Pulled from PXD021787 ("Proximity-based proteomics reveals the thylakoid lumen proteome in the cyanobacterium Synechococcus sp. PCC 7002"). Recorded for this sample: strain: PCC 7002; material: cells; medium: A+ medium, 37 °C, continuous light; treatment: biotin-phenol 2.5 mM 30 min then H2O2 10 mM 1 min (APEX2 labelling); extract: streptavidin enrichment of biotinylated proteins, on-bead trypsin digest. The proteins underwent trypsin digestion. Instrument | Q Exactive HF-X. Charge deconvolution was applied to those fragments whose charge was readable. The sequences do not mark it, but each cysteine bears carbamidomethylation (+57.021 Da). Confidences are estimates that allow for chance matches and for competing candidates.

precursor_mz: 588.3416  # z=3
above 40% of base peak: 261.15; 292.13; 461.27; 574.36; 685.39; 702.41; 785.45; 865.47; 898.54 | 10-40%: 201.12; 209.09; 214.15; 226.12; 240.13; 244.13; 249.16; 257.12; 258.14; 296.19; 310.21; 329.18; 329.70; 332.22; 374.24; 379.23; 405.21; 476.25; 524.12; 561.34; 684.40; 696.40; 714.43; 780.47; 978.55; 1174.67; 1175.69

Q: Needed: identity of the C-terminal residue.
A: Lysine, symbol K.

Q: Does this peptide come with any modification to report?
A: Modifications to report: none.

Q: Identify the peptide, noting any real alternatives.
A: LAEKFPVLYQLSLNK (confidence 99%)

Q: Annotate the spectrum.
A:
261.15	y(2)
374.24	y(3)
461.27	y(4)
574.36	y(5)
702.41	y(6)
865.47	y(7)
978.55	y(8)
1174.67	y(10)
785.45	b(7)
898.54	b(8)
244.13	y(2)-NH3
684.40	y(6)-H2O
685.39	y(6)-NH3
201.12	internal-LS
240.13	internal-EK-H2O
258.14	internal-EK
292.13	internal-YQ
310.21	internal-PVL
329.18	internal-AEK
405.21	internal-EKF
476.25	internal-AEKF

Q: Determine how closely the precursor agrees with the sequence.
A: The theoretical m/z is 588.3416, which gives an error of 0.0 ppm.

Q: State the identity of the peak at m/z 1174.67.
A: The identity of the m/z 1174.67 peak is y(10): the last 10 residues (PVLYQLSLNK), charge 1+.

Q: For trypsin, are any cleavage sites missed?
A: 1, C-terminal to K4.

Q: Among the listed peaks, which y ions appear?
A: y2, y3, y4, y5, y6, y7, y8 and y10.